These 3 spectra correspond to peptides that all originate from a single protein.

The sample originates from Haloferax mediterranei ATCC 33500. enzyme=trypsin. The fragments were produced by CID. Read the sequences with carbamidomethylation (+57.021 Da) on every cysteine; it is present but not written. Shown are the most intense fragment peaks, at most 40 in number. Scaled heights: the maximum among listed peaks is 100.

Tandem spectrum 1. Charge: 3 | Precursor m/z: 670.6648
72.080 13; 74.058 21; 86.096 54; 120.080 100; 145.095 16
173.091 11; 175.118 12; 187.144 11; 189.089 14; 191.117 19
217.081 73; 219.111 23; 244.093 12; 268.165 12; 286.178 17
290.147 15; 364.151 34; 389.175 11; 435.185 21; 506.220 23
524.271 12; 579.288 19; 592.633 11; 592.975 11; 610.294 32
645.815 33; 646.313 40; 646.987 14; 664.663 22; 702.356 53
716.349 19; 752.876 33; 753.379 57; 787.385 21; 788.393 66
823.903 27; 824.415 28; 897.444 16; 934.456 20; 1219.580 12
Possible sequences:
1. TDFAATLAGDIFAHFEGAR, probability 99%
Peaks accounted for:
y1 +R 175.118
y5 579.288
y5^2+ 290.147
y6 +H 716.349
y7 +A 787.385
y8 +F 934.456
y9^2+ +I 524.271
y11 +GD 1219.580
y11^2+ 610.294
y12^2+ +A 645.815
y13^2+ +L 702.356
y14^2+ +T 752.876
y15^2+ +A 788.393
y16^2+ +A 823.903
y17^2+ +F 897.444
b2 +TD 217.081
b3 +F 364.151
b4 +A 435.185
b5 +A 506.220
a2 189.089
p-18^3+ 664.663
internal-AT-28 145.095
internal-AT 173.091
internal-FA-28 191.117
internal-FA 219.111
internal-AGD 244.093
imm L/I 86.096
imm F 120.080
y12^2+ 13C 646.313
y14^2+ 13C 753.379

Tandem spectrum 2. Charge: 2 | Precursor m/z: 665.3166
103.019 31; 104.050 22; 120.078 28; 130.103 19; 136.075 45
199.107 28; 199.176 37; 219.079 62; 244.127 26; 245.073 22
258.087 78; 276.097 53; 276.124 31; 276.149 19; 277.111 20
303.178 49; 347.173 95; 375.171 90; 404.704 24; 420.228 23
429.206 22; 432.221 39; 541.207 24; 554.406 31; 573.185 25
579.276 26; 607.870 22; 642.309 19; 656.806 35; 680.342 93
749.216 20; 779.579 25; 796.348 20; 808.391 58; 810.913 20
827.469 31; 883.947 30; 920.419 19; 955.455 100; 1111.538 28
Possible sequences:
1. MSGVFQTFEGAR, probability 99%
Peaks accounted for:
y3 +GAR 303.178
y4 +E 432.221
y6 +TF 680.342
y7 +Q 808.391
y7^2+ 404.704
y8 +F 955.455
y10 +GV 1111.538
b2 +MS 219.079
b3 +G 276.097
b4 +V 375.171
b3-18 258.087
a4 347.173
p-17^2+ 656.806
internal-SGV 244.127
imm F 120.078

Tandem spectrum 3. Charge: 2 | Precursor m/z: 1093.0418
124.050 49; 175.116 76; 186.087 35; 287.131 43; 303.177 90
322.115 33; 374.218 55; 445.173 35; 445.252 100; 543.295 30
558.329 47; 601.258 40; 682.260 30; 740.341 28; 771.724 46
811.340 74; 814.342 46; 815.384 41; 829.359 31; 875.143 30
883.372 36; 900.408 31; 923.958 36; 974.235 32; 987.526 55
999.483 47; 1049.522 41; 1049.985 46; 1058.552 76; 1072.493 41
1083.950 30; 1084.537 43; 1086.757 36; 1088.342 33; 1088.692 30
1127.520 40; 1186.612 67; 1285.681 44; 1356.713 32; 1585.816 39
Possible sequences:
1. GNADSGVDLAVQASDNLLAAQR, probability 99%
Peaks accounted for:
y1 +R 175.116
y2 +Q 303.177
y3 +A 374.218
y4 +A 445.252
y5 +L 558.329
y9 987.526
y10 +A 1058.552
y11 +Q 1186.612
y12 +V 1285.681
y13 +A 1356.713
b5 445.173
b7 +GV 601.258
b9 +DL 829.359
b10 +A 900.408
b11 +V 999.483
b12 +Q 1127.520
b10-17 883.372
p-17^2+ 1084.537
internal-NA 186.087
internal-QAS 287.131

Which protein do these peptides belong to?
Cytochrome Fbr (hcpG, I3R3Y9).

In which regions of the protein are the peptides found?
GNADSGVDLAVQASDNLLAAQR (135-156), TDFAATLAGDIFAHFEGAR (315-333), MSGVFQTFEGAR (609-620).

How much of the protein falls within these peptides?
53 of 818 residues; coverage 6%.